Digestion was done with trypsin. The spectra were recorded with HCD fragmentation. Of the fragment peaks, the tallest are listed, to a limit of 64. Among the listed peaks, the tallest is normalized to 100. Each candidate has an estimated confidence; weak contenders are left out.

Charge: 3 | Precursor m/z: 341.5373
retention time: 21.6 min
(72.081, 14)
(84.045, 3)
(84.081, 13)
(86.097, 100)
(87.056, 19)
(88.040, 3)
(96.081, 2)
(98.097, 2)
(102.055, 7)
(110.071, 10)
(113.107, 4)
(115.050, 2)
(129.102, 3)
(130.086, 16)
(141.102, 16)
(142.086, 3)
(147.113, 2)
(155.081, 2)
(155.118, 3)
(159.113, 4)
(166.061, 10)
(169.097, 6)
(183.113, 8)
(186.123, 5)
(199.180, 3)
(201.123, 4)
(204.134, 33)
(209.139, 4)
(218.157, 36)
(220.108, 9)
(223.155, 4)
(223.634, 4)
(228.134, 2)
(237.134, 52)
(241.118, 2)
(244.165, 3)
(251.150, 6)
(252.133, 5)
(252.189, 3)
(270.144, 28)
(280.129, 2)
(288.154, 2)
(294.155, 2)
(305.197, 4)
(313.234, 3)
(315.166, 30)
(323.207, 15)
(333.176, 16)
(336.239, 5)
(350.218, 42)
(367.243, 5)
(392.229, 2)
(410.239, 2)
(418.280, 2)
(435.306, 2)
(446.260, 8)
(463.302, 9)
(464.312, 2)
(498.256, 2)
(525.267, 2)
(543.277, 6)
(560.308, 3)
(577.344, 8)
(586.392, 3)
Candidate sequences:
  VHIINLE[Carbamidomethyl]K (low)
  VHIINLEK[Carbamidomethyl] (very low)
These differ only in where the modification sits.
Measured neutral mass: 1021.590 Da
Assigned peaks (top candidate):
(72.081, 14) [imm V]
(84.045, 3) [unknown]
(84.081, 13) [imm K-NH3]
(86.097, 100) [imm L/I]
(87.056, 19) [imm N]
(88.040, 3) [unknown]
(96.081, 2) [unknown]
(98.097, 2) [unknown]
(102.055, 7) [unknown]
(110.071, 10) [imm H]
(113.107, 4) [unknown]
(115.050, 2) [unknown]
(129.102, 3) [y_1-H2O]
(130.086, 16) [y_1-NH3]
(141.102, 16) [unknown]
(142.086, 3) [unknown]
(147.113, 2) [y_1]
(155.081, 2) [unknown]
(155.118, 3) [unknown]
(159.113, 4) [unknown]
(166.061, 10) [unknown]
(169.097, 6) [unknown]
(183.113, 8) [unknown]
(186.123, 5) [unknown]
(199.180, 3) [unknown]
(201.123, 4) [unknown]
(204.134, 33) [unknown]
(209.139, 4) [a_2]
(218.157, 36) [unknown]
(220.108, 9) [unknown]
(223.155, 4) [internal HI-CO]
(223.634, 4) [y_3 2+]
(228.134, 2) [internal IN]
(237.134, 52) [b_2]
(241.118, 2) [unknown]
(244.165, 3) [unknown]
(251.150, 6) [internal HI]
(252.133, 5) [unknown]
(252.189, 3) [unknown]
(270.144, 28) [unknown]
(280.129, 2) [unknown]
(288.154, 2) [unknown]
(294.155, 2) [unknown]
(305.197, 4) [unknown]
(313.234, 3) [unknown]
(315.166, 30) [y_2-H2O]
(323.207, 15) [unknown]
(333.176, 16) [y_2]
(336.239, 5) [unknown]
(350.218, 42) [b_3]
(367.243, 5) [unknown]
(392.229, 2) [unknown]
(410.239, 2) [unknown]
(418.280, 2) [unknown]
(435.306, 2) [a_4]
(446.260, 8) [y_3]
(463.302, 9) [b_4]
(464.312, 2) [unknown]
(498.256, 2) [unknown]
(525.267, 2) [unknown]
(543.277, 6) [y_4-NH3]
(560.308, 3) [y_4]
(577.344, 8) [b_5]
(586.392, 3) [unknown]